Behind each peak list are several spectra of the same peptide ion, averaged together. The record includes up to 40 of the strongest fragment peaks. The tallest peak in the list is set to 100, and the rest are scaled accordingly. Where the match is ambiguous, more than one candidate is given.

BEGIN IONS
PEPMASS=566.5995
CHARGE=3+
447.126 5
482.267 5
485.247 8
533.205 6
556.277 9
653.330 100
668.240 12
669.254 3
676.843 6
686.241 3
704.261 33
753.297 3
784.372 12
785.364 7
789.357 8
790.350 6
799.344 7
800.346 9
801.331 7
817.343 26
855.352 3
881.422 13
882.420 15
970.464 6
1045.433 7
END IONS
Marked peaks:
- 485.247: y3 +YFR
- 556.277: y4 +A
- 653.330: y5 +P
- 784.372: y6 +M
- 881.422: y7 +P
- 704.261: b6
- 817.343: b7 +I
- 1045.433: b9 +PM
- 686.241: b6-H2O
- 799.344: b7-H2O
- 789.357: a7
- 447.126: internal-TDDD
- 785.364: y6 isotope
- 790.350: a7 isotope
Shortlist:
1. EKTDDDIPMPAYFR (0.90)
Theoretical neutral mass: 1696.7767 Da
Share of listed intensity explained: 77%
Cleavages seen: 6 of 13

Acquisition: The analysed material came from Zea mays. Fragmentation type: CID.